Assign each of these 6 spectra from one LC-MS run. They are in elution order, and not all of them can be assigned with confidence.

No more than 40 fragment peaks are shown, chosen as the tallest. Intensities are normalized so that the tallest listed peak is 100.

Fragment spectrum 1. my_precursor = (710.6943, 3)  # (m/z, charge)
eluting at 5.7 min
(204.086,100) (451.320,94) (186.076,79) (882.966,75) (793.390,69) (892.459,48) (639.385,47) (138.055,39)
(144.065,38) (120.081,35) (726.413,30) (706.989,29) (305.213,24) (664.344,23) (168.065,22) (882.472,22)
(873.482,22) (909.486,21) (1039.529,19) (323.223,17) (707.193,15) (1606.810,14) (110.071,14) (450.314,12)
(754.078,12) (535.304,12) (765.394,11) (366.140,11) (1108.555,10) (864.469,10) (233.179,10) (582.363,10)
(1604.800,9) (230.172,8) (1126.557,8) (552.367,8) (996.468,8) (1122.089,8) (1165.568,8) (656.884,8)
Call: [TMTpro]-TEEEVFSGMK[TMTpro] with O-linked sugar of composition HexNAc1Hex1 (+365.132 Da); the site is not settled (90%)
Peak annotations:
- 120.08: imm. F
- 138.06: oxonium HexNAc fragment
- 144.07: oxonium HexNAc fragment
- 168.07: oxonium HexNAc-2H2O
- 186.08: oxonium HexNAc-H2O
- 204.09: oxonium HexNAc
- 305.21: cleaved tag
- 366.14: oxonium HexHexNAc
- 451.32: y1
- 535.30: b2
- 582.36: y2
- 639.39: y3
- 664.34: b3
- 726.41: y4
- 765.39: a4
- 793.39: b4
- 864.47: a5
- 873.48: y5
- 882.97: Y0^2
- 892.46: b5
- 1039.53: b6
- 1108.56: b7-18
- 1126.56: b7
- 1165.57: b8-18

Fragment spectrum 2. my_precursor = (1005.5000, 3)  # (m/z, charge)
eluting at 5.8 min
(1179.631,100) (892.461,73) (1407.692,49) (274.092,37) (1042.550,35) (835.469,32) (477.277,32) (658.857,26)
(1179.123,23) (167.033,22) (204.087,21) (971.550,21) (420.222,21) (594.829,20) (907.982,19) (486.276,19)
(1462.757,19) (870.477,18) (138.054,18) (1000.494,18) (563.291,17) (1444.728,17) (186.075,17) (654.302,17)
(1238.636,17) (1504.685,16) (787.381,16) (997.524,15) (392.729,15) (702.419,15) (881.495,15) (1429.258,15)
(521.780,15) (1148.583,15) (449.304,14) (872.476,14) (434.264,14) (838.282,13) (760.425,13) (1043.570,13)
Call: unidentified

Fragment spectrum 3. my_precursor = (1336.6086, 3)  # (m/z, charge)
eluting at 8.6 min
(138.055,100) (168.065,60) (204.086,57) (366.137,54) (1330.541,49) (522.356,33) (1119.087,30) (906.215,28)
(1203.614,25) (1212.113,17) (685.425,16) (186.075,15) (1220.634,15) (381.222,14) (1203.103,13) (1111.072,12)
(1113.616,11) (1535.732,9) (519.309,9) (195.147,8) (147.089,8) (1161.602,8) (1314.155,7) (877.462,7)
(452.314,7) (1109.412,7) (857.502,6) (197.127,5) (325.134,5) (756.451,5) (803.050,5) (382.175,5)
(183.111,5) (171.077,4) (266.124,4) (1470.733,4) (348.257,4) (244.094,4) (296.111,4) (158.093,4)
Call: unidentified

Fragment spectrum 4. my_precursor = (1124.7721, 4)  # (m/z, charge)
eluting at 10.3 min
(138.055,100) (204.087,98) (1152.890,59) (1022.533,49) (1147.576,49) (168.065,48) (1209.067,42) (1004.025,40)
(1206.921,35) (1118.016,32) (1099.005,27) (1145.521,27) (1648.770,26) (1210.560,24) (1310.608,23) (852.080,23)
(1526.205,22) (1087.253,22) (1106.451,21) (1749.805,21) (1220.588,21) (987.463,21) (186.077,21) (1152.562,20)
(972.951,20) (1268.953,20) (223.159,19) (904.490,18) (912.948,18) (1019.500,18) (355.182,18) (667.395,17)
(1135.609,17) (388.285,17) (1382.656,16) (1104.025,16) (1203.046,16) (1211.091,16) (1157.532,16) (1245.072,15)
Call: [TMTpro]-TYTYADTPDDFQLHN[Glycan:HexNAc2Hex3Fuc1]FSLPEEDTK[TMTpro] as its M+2 isotope (90%)
Chemical formula: C183[13C]14H295N33[15N]4O81 | Protein's organism: Homo sapiens | Residues the ladder does not order: T1-D6, T7-S17, P19-E21, D22-K24
Peak annotations:
- 138.06: oxonium HexNAc fragment
- 168.07: oxonium HexNAc-2H2O
- 186.08: oxonium HexNAc-H2O
- 204.09: oxonium HexNAc
- 667.40: y3
- 1019.50: b6
- 1022.53: y6
- 1135.61: y7
- 1152.56: Y0^3
- 1152.89: Y0^3 iso1
- 1209.07: b18-17^2
- 1268.95: Y1+Fuc^3

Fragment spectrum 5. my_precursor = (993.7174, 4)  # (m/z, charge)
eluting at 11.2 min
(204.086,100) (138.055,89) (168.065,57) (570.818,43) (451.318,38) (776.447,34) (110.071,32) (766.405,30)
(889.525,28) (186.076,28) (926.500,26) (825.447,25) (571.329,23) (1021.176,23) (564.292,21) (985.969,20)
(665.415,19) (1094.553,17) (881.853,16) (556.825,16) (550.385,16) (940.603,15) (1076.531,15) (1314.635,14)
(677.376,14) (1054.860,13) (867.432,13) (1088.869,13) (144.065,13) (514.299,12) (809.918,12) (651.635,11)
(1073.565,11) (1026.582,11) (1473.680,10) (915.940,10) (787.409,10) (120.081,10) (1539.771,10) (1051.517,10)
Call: [TMTpro]-DGSIVIHNLDYSDN[Glycan:HexNAc2Hex3]GTFTC[Carbamidomethyl]DVK[TMTpro] as its M+1 isotope (90%)
Chemical formula: C155[13C]14H266N32[15N]4O70S | Protein's organism: Homo sapiens | Residues the ladder does not order: D1-S3, L9-Y11, N14-T16
Peak annotations:
- 110.07: imm. H
- 120.08: imm. F
- 138.06: oxonium HexNAc fragment
- 144.07: oxonium HexNAc fragment
- 168.07: oxonium HexNAc-2H2O
- 186.08: oxonium HexNAc-H2O
- 204.09: oxonium HexNAc
- 451.32: y1
- 550.39: y2
- 564.29: b3
- 570.82: b8^2
- 665.42: y3
- 677.38: b4
- 766.41: b11^2
- 776.45: b5
- 809.92: b12^2
- 825.45: y4
- 867.43: b13^2
- 889.53: b6
- 915.94: b14-17^2
- 926.50: y5
- 1026.58: b7
- 1073.57: y6
- 1094.55: Y1^3
- 1539.77: Y0^2

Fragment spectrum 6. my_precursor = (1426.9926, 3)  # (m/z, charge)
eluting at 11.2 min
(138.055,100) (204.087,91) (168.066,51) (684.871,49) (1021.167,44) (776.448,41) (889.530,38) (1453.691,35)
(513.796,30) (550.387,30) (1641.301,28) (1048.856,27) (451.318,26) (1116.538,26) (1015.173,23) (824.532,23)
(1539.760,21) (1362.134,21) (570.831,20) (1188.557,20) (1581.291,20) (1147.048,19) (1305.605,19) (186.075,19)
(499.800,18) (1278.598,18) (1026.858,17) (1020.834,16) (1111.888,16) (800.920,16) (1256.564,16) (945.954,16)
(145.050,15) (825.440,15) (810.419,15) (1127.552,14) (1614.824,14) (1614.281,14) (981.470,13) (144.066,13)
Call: [TMTpro]-DGSIVIHNLDYSDNGTFTC[Carbamidomethyl]DVK[TMTpro] with an N-glycan of about 1200 Da, composition not settled (90%)
Peak annotations:
- 138.06: oxonium HexNAc fragment
- 144.07: oxonium HexNAc fragment
- 168.07: oxonium HexNAc-2H2O
- 186.08: oxonium HexNAc-H2O
- 204.09: oxonium HexNAc
- 451.32: y1
- 513.80: b7^2
- 550.39: y2
- 570.83: b8^2
- 684.87: b10^2
- 776.45: b5
- 800.92: b12-18^2
- 825.44: y4
- 889.53: b6
- 1026.86: Y0^3
- 1127.55: b18^2
- 1256.56: b20-17^2
- 1305.61: b21-18^2
- 1539.76: Y0^2
- 1641.30: Y1^2

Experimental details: Taxonomy: Homo sapiens. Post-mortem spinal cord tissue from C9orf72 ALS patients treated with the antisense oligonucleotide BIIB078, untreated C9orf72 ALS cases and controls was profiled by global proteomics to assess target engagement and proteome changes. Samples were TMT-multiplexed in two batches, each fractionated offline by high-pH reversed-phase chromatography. Conditions of this sample: run type: fraction series; material: spinal cord tissue; extract: high-pH reversed-phase peptide fraction; fraction: 58. Protease: trypsin. Tandem mass spectra were obtained on Orbitrap Astral by means of HCD fragmentation.